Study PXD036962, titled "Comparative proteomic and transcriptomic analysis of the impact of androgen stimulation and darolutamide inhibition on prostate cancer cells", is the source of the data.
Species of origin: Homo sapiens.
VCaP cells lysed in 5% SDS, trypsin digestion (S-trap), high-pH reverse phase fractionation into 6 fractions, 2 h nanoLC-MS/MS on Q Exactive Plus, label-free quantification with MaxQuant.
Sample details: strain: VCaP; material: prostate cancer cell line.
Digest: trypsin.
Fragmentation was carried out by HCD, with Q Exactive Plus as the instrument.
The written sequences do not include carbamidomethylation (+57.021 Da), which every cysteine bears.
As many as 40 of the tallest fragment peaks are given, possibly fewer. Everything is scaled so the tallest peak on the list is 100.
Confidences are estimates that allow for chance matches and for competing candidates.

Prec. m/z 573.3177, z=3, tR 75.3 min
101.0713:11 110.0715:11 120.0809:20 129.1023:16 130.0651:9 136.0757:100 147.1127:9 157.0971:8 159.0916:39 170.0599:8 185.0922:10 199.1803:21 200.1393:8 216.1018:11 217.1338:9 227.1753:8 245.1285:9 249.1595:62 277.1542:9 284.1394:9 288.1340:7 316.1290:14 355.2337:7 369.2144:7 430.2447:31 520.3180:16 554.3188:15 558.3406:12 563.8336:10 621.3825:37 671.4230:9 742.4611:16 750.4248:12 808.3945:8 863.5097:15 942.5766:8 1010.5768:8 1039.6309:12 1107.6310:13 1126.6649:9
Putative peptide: YLWESPSLAIKPWK (99%)
PTMs: none | Formula: C85H124N18O20 | Bond coverage: 9 of 13 | From protein: Elongator complex protein 1 (ELP1, O95163) | Species: Homo sapiens | Observed mass: 1716.931 Da
Ions assigned: 147.1127 = y1; 430.2447 = y3; 558.3406 = y4; 671.4230 = y5; 742.4611 = y6; 942.5766 = y8; 1039.6309 = y9; 520.3180 = y9(2+); 1126.6649 = y10; 563.8336 = y10(2+); 277.1542 = b2; 129.1023 = y1-H2O; 249.1595 = a2; 157.0971 = int. SP-CO; 185.0922 = int. SP; 284.1394 = int. PW; 288.1340 = int. WE-CO; 316.1290 = int. WE; 369.2144 = int. PSLA; 136.0757 = Imm-Y; 159.0916 = Imm-W
Likely interfering peptide: LLQVASPFLEPHLVR/3 at m/z 573.67, with 227.1753 = b2; 355.2337 = b3; 621.3825 = y5; 750.4248 = y6; 863.5097 = y7; 1010.5768 = y8; 1107.6310 = y9